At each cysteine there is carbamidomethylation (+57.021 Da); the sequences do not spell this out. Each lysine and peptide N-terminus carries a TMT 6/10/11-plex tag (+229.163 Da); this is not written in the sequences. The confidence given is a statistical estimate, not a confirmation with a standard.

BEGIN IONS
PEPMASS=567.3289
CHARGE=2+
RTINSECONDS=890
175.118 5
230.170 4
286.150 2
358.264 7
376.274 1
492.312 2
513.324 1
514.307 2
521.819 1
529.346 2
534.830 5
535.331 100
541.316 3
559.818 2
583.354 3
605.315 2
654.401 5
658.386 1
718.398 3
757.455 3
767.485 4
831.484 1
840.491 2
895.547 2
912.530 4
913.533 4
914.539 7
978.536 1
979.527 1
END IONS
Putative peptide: M[Oxidation]VEIIQR
Probability: 70%
Close rivals: M[Oxidation]VELLQR 20%
These differ only by I and L, which have the same mass.
Measured neutral mass: 1132.643 Da
Peak labels (first sequence): 535.331 = p-CH4SO++ | 654.401 = b4-CH4SO | 175.118 = y1 | 767.485 = b5-CH4SO | 230.170 = tag ion | 541.316 = b3-CH4SO | 757.455 = y6 | 718.398 = b4 | 529.346 = y4 | 895.547 = b6-CH4SO | 286.150 = y2-NH3 | 605.315 = b3 | 831.484 = b5 | 658.386 = y5

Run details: Source organism: Thermochaetoides thermophila. Experimental condition: strain: CGMCC 3.17990; material: mycelium; medium: CCM medium; time: 3 days growth; temperature: 30, 50 and 55 °C mixed in one TMT set; fraction: 4. The protease here was trypsin. Which instrument and fragmentation? Q Exactive Plus and HCD.